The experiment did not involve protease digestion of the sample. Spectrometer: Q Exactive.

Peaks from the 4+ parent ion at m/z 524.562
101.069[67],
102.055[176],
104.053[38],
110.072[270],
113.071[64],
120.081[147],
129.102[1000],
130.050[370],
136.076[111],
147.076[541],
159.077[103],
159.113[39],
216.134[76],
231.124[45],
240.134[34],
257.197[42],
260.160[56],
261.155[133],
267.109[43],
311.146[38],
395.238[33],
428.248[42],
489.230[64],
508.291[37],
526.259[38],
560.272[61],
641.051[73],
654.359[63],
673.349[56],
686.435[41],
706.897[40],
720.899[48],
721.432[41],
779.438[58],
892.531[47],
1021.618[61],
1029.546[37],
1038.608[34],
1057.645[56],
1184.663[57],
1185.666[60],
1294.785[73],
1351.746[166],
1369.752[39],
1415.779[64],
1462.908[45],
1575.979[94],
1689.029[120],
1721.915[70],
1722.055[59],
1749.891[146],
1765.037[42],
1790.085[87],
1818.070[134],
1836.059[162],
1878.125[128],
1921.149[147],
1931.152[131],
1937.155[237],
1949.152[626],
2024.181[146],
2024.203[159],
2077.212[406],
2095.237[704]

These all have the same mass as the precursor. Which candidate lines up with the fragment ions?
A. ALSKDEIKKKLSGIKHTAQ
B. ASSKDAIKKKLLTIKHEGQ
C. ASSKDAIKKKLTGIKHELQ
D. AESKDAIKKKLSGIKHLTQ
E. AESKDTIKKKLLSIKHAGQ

C, peptide ASSKDAIKKKLTGIKHELQ. Matching the b and y ions to the spectrum gives 4 for A, 12 for B, 17 for C, 3 for D and 3 for E.

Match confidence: 0.99
Labelled peaks: {"Imm-E": 102.055, "Imm-H": 110.072, "y1-NH3": 130.050, "y1": 147.076, "b2": 159.077, "internal SK": 216.134, "internal KK": 257.197, "y2": 260.160, "internal HE": 267.109, "internal KDAI": 428.248, "b5": 489.230, "internal IKHE": 508.291, "y4": 526.259, "b6": 560.272, "y5": 654.359, "b7": 673.349, "b14++": 721.432, "y9": 1038.608, "b10": 1057.645, "y11": 1294.785, "b16-H2O": 1689.029, "y15": 1722.055, "b17-H2O": 1818.070, "b17": 1836.059, "a18": 1921.149, "b18-H2O": 1931.152, "y17": 1937.155, "b18": 1949.152, "y18": 2024.181}